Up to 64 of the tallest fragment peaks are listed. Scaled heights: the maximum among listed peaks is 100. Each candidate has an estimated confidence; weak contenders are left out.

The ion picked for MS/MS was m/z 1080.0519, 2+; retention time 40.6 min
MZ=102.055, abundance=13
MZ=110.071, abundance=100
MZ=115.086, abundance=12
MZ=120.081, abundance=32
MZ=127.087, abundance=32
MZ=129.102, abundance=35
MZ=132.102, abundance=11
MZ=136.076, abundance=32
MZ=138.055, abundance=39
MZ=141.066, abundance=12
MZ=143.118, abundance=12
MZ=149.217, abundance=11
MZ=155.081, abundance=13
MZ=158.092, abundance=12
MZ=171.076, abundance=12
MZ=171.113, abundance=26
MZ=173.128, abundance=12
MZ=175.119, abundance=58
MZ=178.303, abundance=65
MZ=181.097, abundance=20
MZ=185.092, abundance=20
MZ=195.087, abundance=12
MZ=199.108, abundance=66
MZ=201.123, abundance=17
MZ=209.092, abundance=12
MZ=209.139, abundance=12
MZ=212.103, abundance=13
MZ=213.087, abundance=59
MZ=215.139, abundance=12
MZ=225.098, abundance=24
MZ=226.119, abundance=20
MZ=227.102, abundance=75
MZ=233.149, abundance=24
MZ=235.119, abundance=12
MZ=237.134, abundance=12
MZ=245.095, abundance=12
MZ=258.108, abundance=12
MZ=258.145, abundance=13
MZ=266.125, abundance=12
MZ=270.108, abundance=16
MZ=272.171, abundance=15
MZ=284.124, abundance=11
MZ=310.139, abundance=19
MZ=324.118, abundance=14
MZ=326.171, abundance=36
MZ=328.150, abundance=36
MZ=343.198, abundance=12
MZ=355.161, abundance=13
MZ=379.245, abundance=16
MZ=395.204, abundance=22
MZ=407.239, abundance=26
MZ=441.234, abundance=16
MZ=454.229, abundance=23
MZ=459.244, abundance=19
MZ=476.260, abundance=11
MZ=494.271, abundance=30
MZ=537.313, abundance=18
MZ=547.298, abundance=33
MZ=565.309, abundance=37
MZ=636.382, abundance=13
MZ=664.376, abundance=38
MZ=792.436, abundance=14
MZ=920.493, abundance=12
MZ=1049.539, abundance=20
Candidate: GIVHSAVQQEPTPDLQPETL
Match confidence: 99%
Not ruled out: -
Elemental formula: C94H151N25O33
Calculated mass: 2158.0906 Da
Precursor error: -0.6 ppm
Share of listed intensity explained: 44%
Taxon: Scylla paramamosain
Observed mass: 2158.089 Da
Assignments:
132.10	y1
233.15	y2
459.24	y4
171.11	b2
407.24	b4
494.27	b5
565.31	b6
664.38	b7
792.44	b8
920.49	b9
1049.54	b10
215.14	y2-H2O
441.23	y4-H2O
476.26	b5-H2O
547.30	b6-H2O
143.12	a2
379.25	a4
537.31	a6
636.38	a7
258.15	int. SAV
310.14	int. EPT-H2O
326.17	int. PDL
328.15	int. EPT
355.16	int. QEP
395.20	int. VHSA
454.23	int. PDLQ
102.06	imm. E
110.07	imm. H

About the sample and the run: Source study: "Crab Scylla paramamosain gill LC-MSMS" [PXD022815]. The sample was obtained from Scylla paramamosain. Proteins were cut into peptides with trypsin. Data were collected with HCD fragmentation on Orbitrap Fusion Lumos.